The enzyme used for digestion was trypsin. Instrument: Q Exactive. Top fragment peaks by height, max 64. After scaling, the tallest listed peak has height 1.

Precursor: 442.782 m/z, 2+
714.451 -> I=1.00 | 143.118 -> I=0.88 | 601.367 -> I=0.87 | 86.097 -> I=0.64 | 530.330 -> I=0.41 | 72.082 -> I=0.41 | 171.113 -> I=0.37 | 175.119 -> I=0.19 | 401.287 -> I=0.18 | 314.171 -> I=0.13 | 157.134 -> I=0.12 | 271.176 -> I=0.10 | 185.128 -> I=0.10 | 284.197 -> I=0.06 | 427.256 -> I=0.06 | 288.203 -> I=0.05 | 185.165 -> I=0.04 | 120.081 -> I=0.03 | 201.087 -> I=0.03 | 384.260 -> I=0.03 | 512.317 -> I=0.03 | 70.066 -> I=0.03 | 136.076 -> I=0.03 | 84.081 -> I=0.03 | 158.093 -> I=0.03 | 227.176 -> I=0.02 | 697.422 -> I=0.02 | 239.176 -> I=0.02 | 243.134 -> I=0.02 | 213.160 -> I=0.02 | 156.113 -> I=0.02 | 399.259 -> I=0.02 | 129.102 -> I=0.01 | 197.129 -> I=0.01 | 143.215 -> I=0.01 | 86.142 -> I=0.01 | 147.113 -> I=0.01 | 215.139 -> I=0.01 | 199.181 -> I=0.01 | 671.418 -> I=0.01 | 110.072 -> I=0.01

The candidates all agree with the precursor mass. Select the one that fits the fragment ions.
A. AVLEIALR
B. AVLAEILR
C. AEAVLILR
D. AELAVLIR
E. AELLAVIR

B = AVLAEILR. Tally of matched b and y ions: 6 for A, 8 for B, 4 for C, 5 for D and 5 for E.

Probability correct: 99%
Marked peaks:
  72.08 imm V
  86.10 imm L/I
  143.12 a2
  157.13 internal-LA-CO
  158.09 y1-NH3
  171.11 b2
  175.12 y1
  185.13 internal-LA
  185.17 internal-VL-CO
  199.18 internal-IL-CO
  201.09 internal-AE
  213.16 internal-VL
  215.14 internal-EI-CO
  227.18 internal-IL
  243.13 internal-EI
  271.18 y2-NH3
  284.20 b3
  288.20 y2
  314.17 internal-LAE
  384.26 y3-NH3
  401.29 y3
  427.26 internal-LAEI
  512.32 y4-H2O
  530.33 y4
  601.37 y5
  697.42 y6-NH3
  714.45 y6